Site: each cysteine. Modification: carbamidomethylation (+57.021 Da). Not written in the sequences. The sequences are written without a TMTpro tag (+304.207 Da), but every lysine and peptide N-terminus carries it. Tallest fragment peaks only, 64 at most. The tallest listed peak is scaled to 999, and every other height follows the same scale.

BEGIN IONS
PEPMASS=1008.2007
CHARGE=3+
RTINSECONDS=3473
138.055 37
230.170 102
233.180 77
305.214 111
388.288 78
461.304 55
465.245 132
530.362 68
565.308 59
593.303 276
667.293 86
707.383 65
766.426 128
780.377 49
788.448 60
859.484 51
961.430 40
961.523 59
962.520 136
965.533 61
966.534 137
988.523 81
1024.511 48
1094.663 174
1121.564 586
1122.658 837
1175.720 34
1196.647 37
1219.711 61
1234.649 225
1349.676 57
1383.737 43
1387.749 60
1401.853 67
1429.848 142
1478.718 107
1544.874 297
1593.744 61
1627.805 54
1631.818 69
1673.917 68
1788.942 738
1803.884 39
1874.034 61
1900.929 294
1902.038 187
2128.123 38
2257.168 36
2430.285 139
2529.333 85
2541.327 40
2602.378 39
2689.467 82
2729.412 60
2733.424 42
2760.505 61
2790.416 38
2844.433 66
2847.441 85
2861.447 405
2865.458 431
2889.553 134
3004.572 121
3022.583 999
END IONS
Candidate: CQPKPPIDEDLPEEKAED
Match confidence: 99%
Also possible: none
Modified residues: only the fixed ones; Share of listed intensity explained: 72%; Backbone bonds with an ion: 15 of 17; Taxon: Rattus norvegicus; Measured neutral mass: 3021.580 Da; Stretches of unproven order: P3-K4, P6-I7
Fragment ions: 766.426 y4 | 1024.511 y6 | 1121.564 y7 | 1234.649 y8 | 1349.676 y9 | 1478.718 y10 | 1593.744 y11 | 1803.884 y13 | 1900.929 y14 | 2430.285 y16 | 465.245 b1 | 593.303 b2 | 1122.658 b4 | 1219.711 b5 | 1429.848 b7 | 1544.874 b8 | 1673.917 b9 | 1788.942 b10 | 1902.038 b11 | 2128.123 b13 | 2257.168 b14 | 2689.467 b15 | 2760.505 b16 | 2889.553 b17 | 2541.327 y17-NH3 | 565.308 a2 | 1094.663 a4 | 1401.853 a7 | 1874.034 a11 | 3022.583 p | 530.362 internal PK | 667.293 internal PPIDED | 788.448 internal PEEK | 859.484 internal PEEKA | 988.523 internal PEEKAE | 305.214 tag ion

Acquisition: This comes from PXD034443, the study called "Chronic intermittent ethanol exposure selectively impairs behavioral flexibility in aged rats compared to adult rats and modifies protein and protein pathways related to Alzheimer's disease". Organism of origin: Rattus norvegicus. Recorded for this sample: material: hippocampus; time: aged (70 weeks old at start); tmt mix: ethanol gavage and water gavage rats; fraction: 16. Protease for the digest: trypsin. Analysis was carried out on Q Exactive HF.